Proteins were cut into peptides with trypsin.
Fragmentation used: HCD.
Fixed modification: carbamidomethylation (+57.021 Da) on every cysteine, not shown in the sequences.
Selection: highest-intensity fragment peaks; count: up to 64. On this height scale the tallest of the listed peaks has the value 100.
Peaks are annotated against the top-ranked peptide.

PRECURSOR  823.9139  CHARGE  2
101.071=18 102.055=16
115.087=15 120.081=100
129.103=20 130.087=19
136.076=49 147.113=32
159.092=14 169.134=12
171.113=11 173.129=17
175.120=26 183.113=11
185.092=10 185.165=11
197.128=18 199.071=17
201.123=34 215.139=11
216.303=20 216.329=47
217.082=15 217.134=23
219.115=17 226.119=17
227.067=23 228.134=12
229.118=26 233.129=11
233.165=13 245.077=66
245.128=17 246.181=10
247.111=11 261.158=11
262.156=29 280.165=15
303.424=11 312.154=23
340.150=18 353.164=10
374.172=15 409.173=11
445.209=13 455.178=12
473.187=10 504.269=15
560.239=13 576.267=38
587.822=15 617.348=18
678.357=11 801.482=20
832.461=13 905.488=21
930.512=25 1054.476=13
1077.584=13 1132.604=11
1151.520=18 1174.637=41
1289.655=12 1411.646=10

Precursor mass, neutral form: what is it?
Neutral mass: 1645.813 Da; formula: (m/z − 1.00728) × 2.

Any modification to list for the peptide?
No.

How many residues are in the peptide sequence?
The peptide is 14 residues long.

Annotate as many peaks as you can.
147.113 y(1) +K
246.181 y(2) +V
504.269 y(4) +EE
617.348 y(5) +I
801.482 y(7) +AI
930.512 y(8) +E
1077.584 y(9) +F
1174.637 y(10) +P
587.822 y(10)(2+)
1289.655 y(11) +D
245.077 b(2) +ED
473.187 b(4) +ID
129.103 y(1)-18
130.087 y(1)-17
227.067 b(2)-18
340.150 b(3)-18
455.178 b(4)-18
102.055 a(1)
217.082 a(2)
374.172 int. PFE
445.209 int. PFEA
120.081 F immonium

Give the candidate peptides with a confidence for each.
{"EDIDPFEAIIEEVK": "near certain"}

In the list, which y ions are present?
y1, y2, y4, y5, y7, y8, y9, y10 and y11.

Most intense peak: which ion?
The peak at m/z 120.081 is the ion F immonium, which here means the immonium ion of phenylalanine.